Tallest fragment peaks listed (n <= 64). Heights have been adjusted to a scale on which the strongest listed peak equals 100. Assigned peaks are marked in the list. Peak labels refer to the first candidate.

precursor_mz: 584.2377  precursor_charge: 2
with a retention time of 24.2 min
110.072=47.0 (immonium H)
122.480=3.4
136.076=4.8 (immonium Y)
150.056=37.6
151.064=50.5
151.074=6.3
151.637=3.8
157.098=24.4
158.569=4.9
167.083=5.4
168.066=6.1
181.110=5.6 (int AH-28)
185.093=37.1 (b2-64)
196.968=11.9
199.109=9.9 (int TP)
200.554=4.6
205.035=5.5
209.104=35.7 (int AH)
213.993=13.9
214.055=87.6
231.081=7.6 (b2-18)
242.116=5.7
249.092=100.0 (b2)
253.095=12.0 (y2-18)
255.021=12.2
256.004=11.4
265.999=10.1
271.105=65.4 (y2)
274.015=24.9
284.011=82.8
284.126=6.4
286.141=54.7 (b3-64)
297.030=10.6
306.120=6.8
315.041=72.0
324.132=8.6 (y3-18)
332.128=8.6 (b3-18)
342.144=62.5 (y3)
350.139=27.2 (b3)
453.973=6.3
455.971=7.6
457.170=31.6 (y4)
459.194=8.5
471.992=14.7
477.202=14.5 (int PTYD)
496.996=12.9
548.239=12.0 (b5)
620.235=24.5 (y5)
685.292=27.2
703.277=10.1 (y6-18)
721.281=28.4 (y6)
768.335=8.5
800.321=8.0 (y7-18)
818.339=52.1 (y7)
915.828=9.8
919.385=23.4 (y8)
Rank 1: TM[Oxidation]TPTYDAHD
Estimated probability: 99%
Alternatives: -
Mods: oxidation on M2
Molecular formula: C48H70N12O20S
Mass error: +5.0 ppm
Matched intensity: 53%
Bond coverage: 7 of 9
From protein: Fermitin family homolog 2 (FERMT2, Q96AC1)
Residues: 188-197
Precursor neutral mass: 1166.461 Da

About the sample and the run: The sample was obtained from Homo sapiens. The data were collected using HCD fragmentation.